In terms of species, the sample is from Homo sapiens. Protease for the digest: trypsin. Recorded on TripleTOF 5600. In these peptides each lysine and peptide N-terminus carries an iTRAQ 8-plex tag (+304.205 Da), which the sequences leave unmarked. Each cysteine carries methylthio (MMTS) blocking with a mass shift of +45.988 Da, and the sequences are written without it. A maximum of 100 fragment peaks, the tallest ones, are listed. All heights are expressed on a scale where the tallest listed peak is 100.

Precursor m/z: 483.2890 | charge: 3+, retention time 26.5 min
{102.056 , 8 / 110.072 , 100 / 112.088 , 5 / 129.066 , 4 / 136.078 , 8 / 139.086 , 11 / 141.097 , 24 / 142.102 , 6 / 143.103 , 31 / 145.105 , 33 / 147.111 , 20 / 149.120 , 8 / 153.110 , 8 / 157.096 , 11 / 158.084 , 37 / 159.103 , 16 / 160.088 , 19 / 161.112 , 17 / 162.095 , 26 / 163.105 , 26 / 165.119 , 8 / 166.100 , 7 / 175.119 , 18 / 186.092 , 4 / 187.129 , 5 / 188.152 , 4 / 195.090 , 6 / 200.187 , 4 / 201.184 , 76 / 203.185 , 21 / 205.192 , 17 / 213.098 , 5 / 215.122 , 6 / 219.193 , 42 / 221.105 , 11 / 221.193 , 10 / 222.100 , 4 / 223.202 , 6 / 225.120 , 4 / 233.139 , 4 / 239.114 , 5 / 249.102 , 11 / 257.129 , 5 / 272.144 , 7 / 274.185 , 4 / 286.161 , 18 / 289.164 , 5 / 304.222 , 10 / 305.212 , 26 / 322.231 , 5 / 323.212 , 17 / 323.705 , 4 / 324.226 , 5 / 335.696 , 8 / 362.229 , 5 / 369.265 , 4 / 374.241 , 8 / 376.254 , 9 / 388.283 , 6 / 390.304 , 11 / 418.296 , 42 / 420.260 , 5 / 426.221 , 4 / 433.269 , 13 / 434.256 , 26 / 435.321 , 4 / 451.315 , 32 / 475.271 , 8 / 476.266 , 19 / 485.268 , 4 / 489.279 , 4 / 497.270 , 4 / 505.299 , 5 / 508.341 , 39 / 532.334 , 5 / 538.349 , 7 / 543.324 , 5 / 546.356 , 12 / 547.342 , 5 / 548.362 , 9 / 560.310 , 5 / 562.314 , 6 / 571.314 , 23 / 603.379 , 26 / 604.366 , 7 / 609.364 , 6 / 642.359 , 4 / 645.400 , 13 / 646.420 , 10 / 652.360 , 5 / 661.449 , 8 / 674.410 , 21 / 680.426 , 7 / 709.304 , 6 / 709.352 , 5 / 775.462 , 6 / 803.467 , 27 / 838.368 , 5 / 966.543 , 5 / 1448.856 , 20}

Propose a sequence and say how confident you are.
LQGAEHGK (firm, 99%)

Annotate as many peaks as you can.
451.315 y1+, 508.341 y2+, 645.400 y3+, 418.296 b1+, 546.356 b2+, 603.379 b3+, 674.410 b4+, 803.467 b5+, 390.304 a1+, 646.420 a4+, 775.462 a5+, 102.056 immonium E, 110.072 immonium H, 305.212 whole tag

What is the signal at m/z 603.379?
The peak at m/z 603.379 belongs to b3+, i.e. the first 3 residues (LQG), charge 1+.